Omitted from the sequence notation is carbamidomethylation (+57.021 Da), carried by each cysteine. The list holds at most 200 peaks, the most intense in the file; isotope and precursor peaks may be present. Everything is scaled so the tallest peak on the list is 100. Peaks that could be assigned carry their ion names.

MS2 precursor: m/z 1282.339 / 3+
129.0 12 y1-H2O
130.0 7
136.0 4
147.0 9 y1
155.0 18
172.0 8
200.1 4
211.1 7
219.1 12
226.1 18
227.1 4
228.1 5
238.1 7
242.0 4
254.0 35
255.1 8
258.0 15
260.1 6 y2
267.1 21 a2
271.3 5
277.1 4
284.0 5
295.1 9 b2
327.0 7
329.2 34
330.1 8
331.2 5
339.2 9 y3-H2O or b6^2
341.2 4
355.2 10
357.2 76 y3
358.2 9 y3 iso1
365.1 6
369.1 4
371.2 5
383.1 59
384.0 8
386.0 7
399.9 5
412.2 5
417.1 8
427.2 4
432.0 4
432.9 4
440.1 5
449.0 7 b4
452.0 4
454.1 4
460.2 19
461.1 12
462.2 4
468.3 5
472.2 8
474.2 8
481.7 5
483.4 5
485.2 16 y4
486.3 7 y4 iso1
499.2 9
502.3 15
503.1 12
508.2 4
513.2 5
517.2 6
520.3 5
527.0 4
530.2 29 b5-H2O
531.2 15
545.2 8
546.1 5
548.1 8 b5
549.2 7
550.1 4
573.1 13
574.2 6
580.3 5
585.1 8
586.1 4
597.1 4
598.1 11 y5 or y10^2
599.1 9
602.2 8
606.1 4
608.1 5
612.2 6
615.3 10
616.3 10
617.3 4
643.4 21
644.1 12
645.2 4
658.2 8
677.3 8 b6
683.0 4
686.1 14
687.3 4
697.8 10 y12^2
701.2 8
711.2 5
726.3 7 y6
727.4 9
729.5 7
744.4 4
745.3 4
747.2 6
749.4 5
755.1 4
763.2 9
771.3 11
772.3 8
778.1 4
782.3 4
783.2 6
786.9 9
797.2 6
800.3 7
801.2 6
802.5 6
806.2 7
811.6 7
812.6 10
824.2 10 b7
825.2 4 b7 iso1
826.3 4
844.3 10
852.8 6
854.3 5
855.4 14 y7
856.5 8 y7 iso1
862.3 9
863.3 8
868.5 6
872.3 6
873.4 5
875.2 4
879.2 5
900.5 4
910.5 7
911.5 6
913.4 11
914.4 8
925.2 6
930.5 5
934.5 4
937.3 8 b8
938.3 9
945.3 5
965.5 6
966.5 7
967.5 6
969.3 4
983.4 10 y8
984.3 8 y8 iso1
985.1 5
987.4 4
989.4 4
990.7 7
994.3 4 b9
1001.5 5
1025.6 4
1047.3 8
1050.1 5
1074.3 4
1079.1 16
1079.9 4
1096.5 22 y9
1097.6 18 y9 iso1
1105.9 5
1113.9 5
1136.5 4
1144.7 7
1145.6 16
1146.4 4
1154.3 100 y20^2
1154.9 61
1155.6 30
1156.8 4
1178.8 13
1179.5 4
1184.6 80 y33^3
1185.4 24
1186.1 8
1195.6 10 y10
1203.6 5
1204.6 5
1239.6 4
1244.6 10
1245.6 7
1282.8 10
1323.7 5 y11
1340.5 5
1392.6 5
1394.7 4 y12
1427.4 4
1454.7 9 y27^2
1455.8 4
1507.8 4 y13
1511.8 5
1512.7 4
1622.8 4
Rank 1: YMPGVEFLGATDSAVPCAMLLNLAQVLQEQLKPLK, probability 0.99
PTMs: only the fixed ones
Molecular formula: C173H282N42O50S3
Calculated monoisotopic mass: 3843.9977 Da
Matched intensity: 30%
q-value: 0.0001

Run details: Species in the dataset: Drosophila melanogaster and Homo sapiens. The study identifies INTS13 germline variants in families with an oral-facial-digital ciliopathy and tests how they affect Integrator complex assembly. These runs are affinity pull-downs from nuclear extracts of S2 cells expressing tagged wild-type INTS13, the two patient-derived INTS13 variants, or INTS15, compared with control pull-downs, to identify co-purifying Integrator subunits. Sample details: strain: S2. Digested with trypsin. Instrument = Orbitrap Fusion. Fragment tolerance: 0.5 m/z.